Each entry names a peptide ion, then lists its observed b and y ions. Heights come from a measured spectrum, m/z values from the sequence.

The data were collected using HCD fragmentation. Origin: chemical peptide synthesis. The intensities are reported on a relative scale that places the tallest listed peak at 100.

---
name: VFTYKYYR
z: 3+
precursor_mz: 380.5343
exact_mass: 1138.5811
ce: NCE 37
data:
  175.119: 79  # y1
  247.144: 14  # b2
  315.174: 7  # y4^2+
  338.182: 27  # y2
  396.706: 4  # y5^2+
  447.229: 3  # y6^2+
  501.246: 100  # y3
  629.341: 88  # y4
  792.404: 39  # y5
  893.452: 12  # y6

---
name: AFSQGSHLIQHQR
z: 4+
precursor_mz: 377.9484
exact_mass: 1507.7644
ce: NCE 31
data:
  175.119: 67  # y1
  219.113: 11  # b2
  220.622: 9  # y3^2+
  303.178: 47  # y2
  440.236: 66  # y3
  466.265: 31  # y7^2+
  509.781: 17  # y8^2+
  538.291: 41  # y9^2+
  568.295: 79  # y4
  645.837: 17  # y11^2+
  681.379: 100  # y5
  794.463: 67  # y6

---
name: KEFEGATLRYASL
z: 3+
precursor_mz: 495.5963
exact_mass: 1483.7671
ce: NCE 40
data:
  132.102: 100  # y1
  219.134: 39  # y2
  258.145: 13  # b2
  267.632: 2  # b4^2+
  405.213: 10  # b3
  516.777: 14  # b9^2+
  591.277: 8  # b5
  598.309: 4  # b10^2+
  609.336: 17  # y5
  614.322: 3  # y11^2+
  633.828: 3  # b11^2+
  662.314: 7  # b6
  722.420: 21  # y6
  763.362: 3  # b7
  823.467: 16  # y7

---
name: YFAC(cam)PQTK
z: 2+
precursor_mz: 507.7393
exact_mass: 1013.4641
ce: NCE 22
data:
  147.113: 2  # y1
  248.160: 1  # y2
  311.139: 36  # b2
  317.155: 1  # y5^2+
  352.673: 2  # y6^2+
  376.219: 1  # y3
  382.176: 8  # b3
  426.208: 7  # y7^2+
  473.272: 17  # y4
  542.207: 4  # b4
  633.302: 16  # y5
  704.340: 100  # y6
  767.318: 1  # b6
  851.408: 13  # y7
  868.366: 1  # b7

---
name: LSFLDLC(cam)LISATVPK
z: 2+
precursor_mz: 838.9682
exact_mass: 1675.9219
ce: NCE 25
data:
  147.113: 8  # y1
  201.123: 11  # b2
  244.166: 100  # y2
  343.234: 15  # y3
  348.192: 27  # b3
  444.282: 11  # y4
  461.276: 14  # b4
  515.319: 14  # y5
  576.303: 29  # b5
  602.351: 48  # y6
  665.376: 4  # y12^2+
  689.387: 12  # b6
  715.435: 26  # y7
  738.910: 12  # y13^2+
  828.519: 26  # y8
  849.417: 11  # b7
  962.502: 9  # b8
  988.550: 45  # y9
  1075.586: 11  # b9
  1101.634: 29  # y10
  1216.661: 47  # y11
  1329.745: 13  # y12

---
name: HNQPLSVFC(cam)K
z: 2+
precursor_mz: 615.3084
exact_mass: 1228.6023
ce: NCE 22
data:
  147.113: 12  # y1
  252.109: 78  # b2
  307.143: 32  # y2
  380.168: 53  # b3
  388.706: 2  # b7^2+
  454.212: 24  # y3
  462.240: 6  # b8^2+
  542.256: 2  # b9^2+
  546.779: 20  # y9^2+
  553.280: 3  # y4
  590.305: 11  # b5
  640.312: 16  # y5
  677.337: 7  # b6
  753.396: 2  # y6
  776.405: 21  # b7
  850.449: 100  # y7
  923.473: 27  # b8
  978.508: 48  # y8
  1083.504: 14  # b9
  1092.551: 53  # y9

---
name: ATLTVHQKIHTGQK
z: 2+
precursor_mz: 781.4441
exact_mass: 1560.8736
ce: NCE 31
data:
  275.171: 10  # y2
  332.193: 30  # y3
  387.224: 35  # b4
  433.241: 58  # y4
  486.292: 13  # b5
  538.802: 54  # y9^2+
  570.299: 62  # y5
  588.336: 17  # y10^2+
  623.351: 24  # b6
  638.860: 53  # y11^2+
  683.383: 24  # y6
  695.402: 28  # y12^2+
  708.391: 41  # b13^2+
  745.926: 16  # y13^2+
  751.410: 32  # b7
  811.478: 43  # y7
  879.505: 20  # b8
  939.537: 50  # y8
  992.589: 27  # b9
  1076.596: 100  # y9
  1129.648: 29  # b10
  1175.664: 18  # y10
  1276.712: 13  # y11

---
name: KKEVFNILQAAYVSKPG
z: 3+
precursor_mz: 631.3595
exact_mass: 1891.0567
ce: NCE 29
data:
  129.102: 100  # b2^2+
  173.092: 71  # y2
  301.187: 19  # y3
  373.713: 8  # b6^2+
  388.219: 24  # y4
  430.255: 37  # b7^2+
  485.308: 9  # b4
  486.797: 18  # b8^2+
  487.287: 31  # y5
  550.827: 26  # b9^2+
  586.345: 19  # b10^2+
  621.864: 21  # b11^2+
  630.851: 88  # y12^2+
  632.377: 10  # b5
  650.351: 52  # y6
  703.396: 12  # b12^2+
  721.388: 37  # y7
  746.420: 19  # b6
  792.425: 41  # y8
  859.504: 49  # b7
  860.493: 24  # b15^2+
  920.484: 32  # y9
  972.588: 27  # b8
  1100.646: 8  # b9

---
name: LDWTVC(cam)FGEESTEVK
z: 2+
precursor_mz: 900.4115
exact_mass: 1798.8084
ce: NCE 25
data:
  147.113: 8  # y1
  229.118: 4  # b2
  246.181: 8  # y2
  375.224: 4  # y3
  415.198: 13  # b3
  476.271: 4  # y4
  516.245: 22  # b4
  563.304: 8  # y5
  593.258: 2  # y10^2+
  615.314: 16  # b5
  642.792: 3  # y11^2+
  692.346: 8  # y6
  693.316: 1  # y12^2+
  775.344: 6  # b6
  786.356: 27  # y13^2+
  821.389: 8  # y7
  878.410: 48  # y8
  922.413: 6  # b7
  979.434: 1  # b8
  1025.479: 37  # y9
  1108.477: 1  # b9
  1185.509: 100  # y10
  1237.519: 1  # b10
  1284.578: 30  # y11
  1385.625: 19  # y12
  1571.705: 1  # y13

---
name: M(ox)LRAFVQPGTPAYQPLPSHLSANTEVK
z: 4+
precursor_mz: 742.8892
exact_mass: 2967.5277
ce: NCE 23
data:
  147.113: 4  # y1
  246.181: 4  # y2
  318.170: 4  # b5^2+
  367.705: 16  # b6^2+
  431.734: 62  # b7^2+
  480.260: 3  # b8^2+
  499.767: 2  # y9^2+
  508.771: 10  # b9^2+
  559.295: 27  # b10^2+
  590.314: 2  # y5
  591.809: 8  # y11^2+
  617.992: 80  # y17^3+
  635.333: 17  # b5
  648.351: 3  # y12^2+
  651.674: 9  # y18^3+
  661.352: 3  # y6
  696.878: 19  # y13^2+
  703.032: 65  # y20^3+
  703.363: 75  # b19^3+
  724.871: 3  # b13^2+
  734.402: 70  # b6
  745.718: 2  # y21^3+
  748.384: 6  # y7
  760.907: 2  # y14^2+
  842.439: 9  # y15^2+
  851.443: 2  # y24^3+
  861.468: 4  # y8
  862.460: 91  # b7
  865.444: 2  # b24^3+
  877.957: 8  # y16^2+
  926.484: 100  # y17^2+
  977.007: 6  # y18^2+
  1005.518: 5  # y19^2+
  1016.535: 3  # b9
  1054.045: 46  # y20^2+
  1054.541: 55  # b19^2+
  1117.582: 19  # b10
  1182.611: 7  # y11
  1392.748: 5  # y13

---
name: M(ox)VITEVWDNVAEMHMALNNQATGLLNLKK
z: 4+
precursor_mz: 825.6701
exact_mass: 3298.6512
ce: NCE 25
data:
  147.113: 25  # y1
  247.111: 100  # b2
  296.196: 15  # y8^3+
  360.195: 90  # b3
  502.335: 9  # y4
  590.285: 18  # b5
  600.359: 14  # y11^2+
  615.419: 10  # y5
  657.380: 11  # y12^2+
  689.354: 24  # b6
  713.922: 8  # y13^2+
  785.524: 21  # y7
  871.109: 33  # y23^3+
  875.433: 16  # b7
  883.491: 32  # y16^2+
  886.572: 50  # y8
  904.132: 27  # y24^3+
  947.146: 17  # y25^3+
  949.011: 9  # y17^2+
  957.609: 28  # y9
  980.828: 25  # y26^3+
  1013.532: 39  # y18^2+
  1018.523: 30  # y27^3+
  1049.051: 48  # y19^2+
  1155.606: 17  # y21^2+
  1203.571: 12  # b10
  1213.120: 36  # y22^2+
  1306.160: 33  # y23^2+